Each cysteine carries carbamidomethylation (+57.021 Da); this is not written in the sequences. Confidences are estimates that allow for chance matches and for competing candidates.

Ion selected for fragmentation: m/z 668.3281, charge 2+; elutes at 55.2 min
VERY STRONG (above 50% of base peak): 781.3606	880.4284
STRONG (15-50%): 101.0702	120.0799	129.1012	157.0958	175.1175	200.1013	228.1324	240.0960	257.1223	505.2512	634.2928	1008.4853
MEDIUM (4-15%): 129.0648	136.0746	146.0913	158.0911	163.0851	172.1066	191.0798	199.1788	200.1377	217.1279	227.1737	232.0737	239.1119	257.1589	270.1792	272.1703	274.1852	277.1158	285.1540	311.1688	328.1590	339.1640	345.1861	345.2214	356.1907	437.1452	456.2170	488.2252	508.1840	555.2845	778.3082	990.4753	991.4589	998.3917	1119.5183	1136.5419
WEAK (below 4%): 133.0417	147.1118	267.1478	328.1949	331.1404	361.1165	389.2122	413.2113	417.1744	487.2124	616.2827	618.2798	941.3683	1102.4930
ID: [+43.0058]-GVQQVFECAVR
ID confidence: 99%
Formula: C56H90N18O18S | Calculated monoisotopic mass: 1334.6401 Da | Mass error: +1.1 ppm | Cleavages seen: 9 of 10 | Source protein: Rho-related GTP-binding protein RhoH (RHOH, Q15669) | Order not shown by the fragments: G1-V2
Labelled peaks:
ion	m/z
y1 +R	175.12
y2 +V	274.19
y3 +A	345.22
y4 +C	505.25
y5 +E	634.29
y6 +F	781.36
y7 +V	880.43
y8 +Q	1008.49
y9 +Q	1136.54
b2 +[+43.0058]-GV	200.10
b3 +Q	328.16
b4 +Q	456.22
b5 +V	555.28
y1-NH3	158.09
y2-NH3	257.16
y3-NH3	328.19
y4-NH3	488.23
y5-H2O	616.28
y8-H2O	990.48
y8-NH3	991.46
y9-NH3	1119.52
a2	172.11
internal VQ-CO	200.14
internal VQ	228.13
internal CA	232.07
internal QQ	257.12
internal FE	277.12
internal CAV	331.14
internal VQQ	356.19
internal ECA	361.12
internal FEC	437.15
internal FECA	508.18
immonium Q	101.07
immonium F	120.08
immonium C(cam)	133.04

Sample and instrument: Taxonomy: Homo sapiens. Recorded for this sample: clinical group: histologically normal; time: adult; material: CD4+ T cells; extract: basic reversed-phase peptide fractionation; method: basic reversed-phase fractionation, LTQ Orbitrap Velos; fraction: 10. Protease for the digest: trypsin. The data were collected using HCD fragmentation.